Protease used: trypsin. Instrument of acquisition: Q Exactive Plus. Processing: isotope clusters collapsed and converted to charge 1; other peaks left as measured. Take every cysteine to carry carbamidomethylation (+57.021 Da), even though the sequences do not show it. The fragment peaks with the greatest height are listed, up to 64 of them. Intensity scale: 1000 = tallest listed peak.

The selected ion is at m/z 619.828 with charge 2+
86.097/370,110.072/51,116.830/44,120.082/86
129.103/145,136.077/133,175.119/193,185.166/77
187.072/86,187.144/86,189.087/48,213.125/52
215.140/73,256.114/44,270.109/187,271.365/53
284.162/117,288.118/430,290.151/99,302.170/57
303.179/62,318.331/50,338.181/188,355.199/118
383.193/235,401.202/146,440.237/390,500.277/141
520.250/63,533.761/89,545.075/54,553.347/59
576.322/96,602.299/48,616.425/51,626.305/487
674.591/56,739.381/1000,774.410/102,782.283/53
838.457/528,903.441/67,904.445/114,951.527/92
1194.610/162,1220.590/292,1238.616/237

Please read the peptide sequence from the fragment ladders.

In neutral form, the 2+ precursor at m/z 619.828 has a mass of 1237.641 Da.

y ladder from the C-terminus, baseline water + proton = 19.018:
y1 175.119: +156.101 = R
y2 303.179: +128.060 = Q
y3 440.237: +137.058 = H
y 626.305: +186.068 = a gap that fits W, or A + D, or E + G (order open)
y 739.381: +113.076 = L/I
y 838.457: +99.076 = V
y 951.527: +113.070 = L/I
Last y -> MH+ (whole peptide): 287.12 = a gap that fits M + R, or T + W (order open)

Here is the b series, read from the N-terminus and starting from a proton (1.007):
b 187.072: +186.065 = a gap that fits W, or A + D, or E + G (order open)
b 288.118: +101.046 = T
b 401.202: +113.084 = L/I
b 500.277: +99.075 = V

What the steps support is <gap 186.065>TLVL<gap 186.068>HQR; they leave the rest open. L = Leu or Ile.

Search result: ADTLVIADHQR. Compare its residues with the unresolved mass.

Gap 186.065 -> AD (186.064)
Gap 186.068 -> AD (186.064)
Whole peptide: calculated 1237.641 Da, measured 1237.641.

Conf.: 99%
Marked peaks:
| m/z | ion |
|---|---|
| 86.097 | imm. L/I |
| 110.072 | imm. H |
| 175.119 | y1 |
| 187.072 | b2 |
| 187.144 | TL-CO internal |
| 215.140 | TL internal |
| 270.109 | b3-H2O |
| 288.118 | b3 |
| 303.179 | y2 |
| 383.193 | b4-H2O |
| 401.202 | b4 |
| 440.237 | y3 |
| 500.277 | b5 |
| 626.305 | y5 |
| 739.381 | y6 |
| 838.457 | y7 |
| 951.527 | y8 |